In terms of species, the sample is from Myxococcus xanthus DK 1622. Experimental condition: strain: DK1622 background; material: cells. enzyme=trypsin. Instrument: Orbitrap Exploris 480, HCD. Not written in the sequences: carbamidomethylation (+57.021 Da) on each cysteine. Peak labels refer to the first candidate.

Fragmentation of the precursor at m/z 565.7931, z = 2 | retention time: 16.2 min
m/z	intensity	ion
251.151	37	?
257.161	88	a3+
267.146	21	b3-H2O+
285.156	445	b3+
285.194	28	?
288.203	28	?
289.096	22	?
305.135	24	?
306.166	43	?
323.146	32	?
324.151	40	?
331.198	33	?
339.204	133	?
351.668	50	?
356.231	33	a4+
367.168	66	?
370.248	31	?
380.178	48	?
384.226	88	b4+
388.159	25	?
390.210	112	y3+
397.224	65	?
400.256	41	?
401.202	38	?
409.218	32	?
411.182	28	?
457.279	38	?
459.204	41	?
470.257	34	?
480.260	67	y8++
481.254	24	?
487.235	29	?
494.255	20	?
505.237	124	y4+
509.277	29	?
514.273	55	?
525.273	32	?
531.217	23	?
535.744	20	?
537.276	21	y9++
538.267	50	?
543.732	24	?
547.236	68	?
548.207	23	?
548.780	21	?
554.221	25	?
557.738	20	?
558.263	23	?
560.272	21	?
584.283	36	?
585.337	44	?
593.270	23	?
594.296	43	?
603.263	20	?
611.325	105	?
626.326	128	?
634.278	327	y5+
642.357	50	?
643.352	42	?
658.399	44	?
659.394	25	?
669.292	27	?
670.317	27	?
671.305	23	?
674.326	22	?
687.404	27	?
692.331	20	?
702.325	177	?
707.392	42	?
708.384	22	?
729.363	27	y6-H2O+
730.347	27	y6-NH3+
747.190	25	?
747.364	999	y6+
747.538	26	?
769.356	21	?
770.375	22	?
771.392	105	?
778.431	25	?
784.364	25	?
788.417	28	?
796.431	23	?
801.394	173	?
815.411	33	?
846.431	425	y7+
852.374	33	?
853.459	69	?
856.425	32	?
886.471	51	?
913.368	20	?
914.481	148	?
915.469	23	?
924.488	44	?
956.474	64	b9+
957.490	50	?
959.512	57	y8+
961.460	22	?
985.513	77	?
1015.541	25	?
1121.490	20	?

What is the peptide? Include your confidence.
{"GNLVLEDQSR": "near certain"}

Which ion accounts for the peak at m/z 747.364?
The ion at m/z 747.364 is y6+, corresponding to the last 6 residues (LEDQSR), charge 1+.

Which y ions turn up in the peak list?
y3, y4, y5, y6, y7, y8 and y9.

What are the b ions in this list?
b3, b4 and b9.